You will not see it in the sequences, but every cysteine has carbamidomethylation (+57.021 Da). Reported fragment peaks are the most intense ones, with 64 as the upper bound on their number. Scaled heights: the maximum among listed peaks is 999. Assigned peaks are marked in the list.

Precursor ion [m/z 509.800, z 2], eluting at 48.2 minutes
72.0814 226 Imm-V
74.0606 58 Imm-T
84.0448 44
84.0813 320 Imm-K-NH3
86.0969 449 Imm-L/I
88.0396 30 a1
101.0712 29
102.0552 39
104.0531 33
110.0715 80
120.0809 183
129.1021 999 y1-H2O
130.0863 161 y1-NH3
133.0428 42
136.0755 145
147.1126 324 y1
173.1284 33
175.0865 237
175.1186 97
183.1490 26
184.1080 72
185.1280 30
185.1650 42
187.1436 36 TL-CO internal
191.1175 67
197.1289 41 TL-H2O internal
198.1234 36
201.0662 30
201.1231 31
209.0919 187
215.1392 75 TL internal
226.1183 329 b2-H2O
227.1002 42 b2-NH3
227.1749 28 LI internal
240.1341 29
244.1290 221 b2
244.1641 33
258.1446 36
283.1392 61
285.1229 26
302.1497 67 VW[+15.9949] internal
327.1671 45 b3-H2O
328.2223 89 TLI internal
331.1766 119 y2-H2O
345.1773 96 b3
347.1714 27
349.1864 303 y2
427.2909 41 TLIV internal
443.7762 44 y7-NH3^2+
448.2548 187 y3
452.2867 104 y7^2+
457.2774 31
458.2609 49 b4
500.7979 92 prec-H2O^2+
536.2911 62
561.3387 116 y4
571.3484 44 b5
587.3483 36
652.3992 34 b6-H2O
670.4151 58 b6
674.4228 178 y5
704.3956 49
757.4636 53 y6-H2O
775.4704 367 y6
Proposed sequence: DKTLIVW[+15.9949]K (90%)
Elemental formula: C48H79N11O13
Monoisotopic mass: 1017.5859 Da
Intensity explained: 74%
From protein: Small ribosomal subunit protein RACK1 (100117752, A0A7M7QRJ8)
Position in protein: 37-44
Protein's organism: Nasonia vitripennis
Neutral mass: 1017.585 Da
Order taken from the database: none

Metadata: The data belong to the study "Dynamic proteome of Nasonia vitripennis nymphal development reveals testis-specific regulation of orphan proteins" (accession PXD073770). The specimen is from Nasonia vitripennis. The protein sample was treated with trypsin for digestion. Instrument | Q Exactive HF.